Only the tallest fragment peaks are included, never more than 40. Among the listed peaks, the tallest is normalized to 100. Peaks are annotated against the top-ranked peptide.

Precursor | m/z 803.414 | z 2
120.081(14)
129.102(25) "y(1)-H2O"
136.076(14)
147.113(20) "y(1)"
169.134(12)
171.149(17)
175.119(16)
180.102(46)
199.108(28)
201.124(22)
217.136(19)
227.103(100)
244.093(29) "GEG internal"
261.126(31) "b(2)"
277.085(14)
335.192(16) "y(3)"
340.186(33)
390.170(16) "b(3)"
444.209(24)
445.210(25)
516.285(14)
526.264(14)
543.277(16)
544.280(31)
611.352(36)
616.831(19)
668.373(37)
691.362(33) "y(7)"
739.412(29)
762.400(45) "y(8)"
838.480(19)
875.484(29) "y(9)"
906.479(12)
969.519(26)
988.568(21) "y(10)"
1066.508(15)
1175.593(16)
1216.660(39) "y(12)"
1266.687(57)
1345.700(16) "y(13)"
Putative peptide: IM[+15.9949]EPMLLAGEGITSK
Estimated confidence: 0.99
Calculated monoisotopic mass: 1604.8154 Da
Share of listed intensity explained: 31%
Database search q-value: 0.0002
Observed mass: 1604.813 Da
Order not shown by the fragments: I1-M2, P4-M5, G9-I12, T13-S14

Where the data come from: Experimental condition: organism: Metallosphaera javensis; material: whole cells; treatment: none (host monoculture). Digestion enzyme: trypsin. Recorded with HCD fragmentation (instrument: Orbitrap Exploris 480).